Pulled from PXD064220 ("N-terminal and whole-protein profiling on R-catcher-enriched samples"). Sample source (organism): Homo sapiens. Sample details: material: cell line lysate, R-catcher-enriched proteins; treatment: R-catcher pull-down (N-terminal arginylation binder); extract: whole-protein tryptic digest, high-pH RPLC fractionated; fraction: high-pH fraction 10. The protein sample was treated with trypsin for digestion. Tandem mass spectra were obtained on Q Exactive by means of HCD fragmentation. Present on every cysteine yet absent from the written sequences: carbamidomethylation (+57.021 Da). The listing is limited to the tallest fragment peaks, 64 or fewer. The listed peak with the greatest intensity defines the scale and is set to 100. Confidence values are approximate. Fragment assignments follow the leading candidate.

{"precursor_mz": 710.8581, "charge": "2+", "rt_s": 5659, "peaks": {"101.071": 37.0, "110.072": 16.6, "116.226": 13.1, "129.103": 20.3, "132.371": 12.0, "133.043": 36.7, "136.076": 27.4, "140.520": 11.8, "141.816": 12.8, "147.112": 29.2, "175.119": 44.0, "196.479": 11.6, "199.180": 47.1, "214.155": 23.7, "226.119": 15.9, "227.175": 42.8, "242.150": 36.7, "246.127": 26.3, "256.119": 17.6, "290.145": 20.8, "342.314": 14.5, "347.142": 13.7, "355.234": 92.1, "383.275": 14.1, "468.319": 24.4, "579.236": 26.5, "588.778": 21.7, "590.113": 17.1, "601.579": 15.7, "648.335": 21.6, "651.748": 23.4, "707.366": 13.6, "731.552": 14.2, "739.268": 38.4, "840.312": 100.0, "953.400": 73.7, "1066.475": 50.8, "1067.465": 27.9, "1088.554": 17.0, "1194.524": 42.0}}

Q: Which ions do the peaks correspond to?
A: 175.119 is y(1) +R; 290.145 is y(2) +D; 579.236 is y(5) +SSD; 739.268 is y(6) +C; 840.312 is y(7) +T; 953.400 is y(8) +L; 1066.475 is y(9) +L; 1194.524 is y(10) +Q; 227.175 is b(2) +LL; 355.234 is b(3) +Q; 468.319 is b(4) +L; 588.778 is y(10)-H2O^2+; 199.180 is a(2); 214.155 is internal-LQ-CO; 242.150 is internal-LQ; 101.071 is immonium Q; 133.043 is immonium C(cam)

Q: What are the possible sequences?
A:
* LLQLLTCSSDDR: almost certain, 99%

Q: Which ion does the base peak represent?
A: At m/z 840.312: y(7), corresponding to the last 7 residues (TCSSDDR), charge 1+.

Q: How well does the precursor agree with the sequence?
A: Calculation gives m/z 710.8587, hence an error of -0.8 ppm.